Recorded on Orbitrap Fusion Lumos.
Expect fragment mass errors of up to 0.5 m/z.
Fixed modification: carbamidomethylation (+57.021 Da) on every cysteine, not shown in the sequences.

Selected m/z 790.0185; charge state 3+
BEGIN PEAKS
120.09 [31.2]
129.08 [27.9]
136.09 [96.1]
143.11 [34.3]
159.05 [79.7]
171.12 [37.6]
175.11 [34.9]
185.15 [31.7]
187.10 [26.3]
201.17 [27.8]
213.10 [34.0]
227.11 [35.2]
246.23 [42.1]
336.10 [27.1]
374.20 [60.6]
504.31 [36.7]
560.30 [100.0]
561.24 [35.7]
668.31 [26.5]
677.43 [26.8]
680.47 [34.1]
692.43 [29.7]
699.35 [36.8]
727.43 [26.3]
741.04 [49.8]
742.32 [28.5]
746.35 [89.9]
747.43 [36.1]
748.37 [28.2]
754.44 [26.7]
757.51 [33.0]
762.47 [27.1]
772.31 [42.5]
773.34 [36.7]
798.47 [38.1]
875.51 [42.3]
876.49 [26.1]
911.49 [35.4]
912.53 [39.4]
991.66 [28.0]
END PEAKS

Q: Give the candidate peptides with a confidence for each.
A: YGDILHVINAS[+79.9663]DDEWWQAR
Match probability: 99%
Also possible: none found

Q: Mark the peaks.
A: {"136.09": "Imm-Y", "159.05": "Imm-W", "175.11": "y1", "246.23": "y2", "336.10": "b3", "374.20": "y3", "560.30": "y4", "561.24": "y4 M+1", "680.47": "y11-H3PO4 2+", "699.35": "b6", "746.35": "y5", "757.51": "prec-H3PO4 3+", "798.47": "b7", "875.51": "y6", "876.49": "y6 M+1", "911.49": "b8"}

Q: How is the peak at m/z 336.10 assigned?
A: Ion: b3. m/z: 336.10. Corresponds to the first 3 residues (YGD), charge 1+.

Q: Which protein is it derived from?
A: Disks large homolog 2 (DLG2, Q15700), residues 564 to 582 (shared; other genes: 1).